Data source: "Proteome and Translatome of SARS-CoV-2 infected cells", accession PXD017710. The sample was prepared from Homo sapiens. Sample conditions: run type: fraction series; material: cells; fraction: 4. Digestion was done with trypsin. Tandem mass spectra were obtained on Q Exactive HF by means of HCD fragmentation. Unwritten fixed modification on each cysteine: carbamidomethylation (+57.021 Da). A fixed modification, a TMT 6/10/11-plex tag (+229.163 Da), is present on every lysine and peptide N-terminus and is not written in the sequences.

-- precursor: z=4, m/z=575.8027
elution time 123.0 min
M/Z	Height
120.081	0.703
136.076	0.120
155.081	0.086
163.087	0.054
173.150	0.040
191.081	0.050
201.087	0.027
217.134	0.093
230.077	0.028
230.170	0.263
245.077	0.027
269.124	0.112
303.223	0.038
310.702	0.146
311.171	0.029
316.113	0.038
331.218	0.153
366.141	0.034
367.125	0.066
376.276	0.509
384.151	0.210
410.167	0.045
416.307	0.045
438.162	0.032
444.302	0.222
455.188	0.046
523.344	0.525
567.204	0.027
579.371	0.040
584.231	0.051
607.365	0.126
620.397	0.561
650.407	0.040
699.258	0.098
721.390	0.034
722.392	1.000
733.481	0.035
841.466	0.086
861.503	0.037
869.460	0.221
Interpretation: TLYDFPGNDAEDLPFK (almost certain, 99%)
Chemical formula: C101[13C]8H160N20[15N]2O32
Calculated monoisotopic mass: 2299.1778 Da
Mass error: +1.7 ppm
Share of listed intensity explained: 89%
Protein match: Crk-like protein (CRKL, P46109)
Taxon: Homo sapiens
Observed mass: 2299.182 Da
Peak assignments:
mz,ion
722.392,b4
120.081,immonium F
620.397,y3
523.344,y2
376.276,y1
230.170,intact tag
444.302,b2
869.460,b5
384.151,PGND internal
331.218,b1
310.702,y3++
607.365,b3
136.076,immonium Y
269.124,PGN internal
841.466,a5
155.081,PG internal
584.231,PGNDAE internal
455.188,PGNDA internal
416.307,a2
579.371,a3
303.223,a1
316.113,DAE internal
733.481,y4
230.077,ND internal
245.077,ED internal
201.087,AE internal